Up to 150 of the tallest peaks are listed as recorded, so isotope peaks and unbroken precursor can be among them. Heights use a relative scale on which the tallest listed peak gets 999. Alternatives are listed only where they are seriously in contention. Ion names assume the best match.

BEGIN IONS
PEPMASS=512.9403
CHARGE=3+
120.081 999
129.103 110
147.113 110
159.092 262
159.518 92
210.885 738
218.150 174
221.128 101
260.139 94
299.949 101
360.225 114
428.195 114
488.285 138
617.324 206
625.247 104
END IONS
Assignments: y1 at 147.113 | y2 at 218.150 | y4 at 360.225 | y5 at 488.285 | y6 at 617.324 | y1-H2O at 129.103 | F immonium at 120.081 | W immonium at 159.092
Sequence: LSTWALTFEQAAAK
Est. probability: 0.90
Chemical formula: C71H109N17O21 | Mass error: +0.4 ppm | Cleavages seen: 5 of 13 | Source protein: Pyruvate carboxylase (pyc, Q9KWU4) | Neutral mass: 1535.799 Da | Order not fixed by the main ion series: L1-F8

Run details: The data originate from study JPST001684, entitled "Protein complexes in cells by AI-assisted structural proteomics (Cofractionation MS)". This sample is of Bacillus subtilis subsp. subtilis str. 168 origin. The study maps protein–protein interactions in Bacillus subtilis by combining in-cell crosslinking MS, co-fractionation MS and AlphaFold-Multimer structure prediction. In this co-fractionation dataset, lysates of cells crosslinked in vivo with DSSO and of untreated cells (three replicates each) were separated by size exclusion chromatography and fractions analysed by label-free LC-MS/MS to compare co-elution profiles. Peptides were generated by digestion with trypsin. MS used: Q Exactive.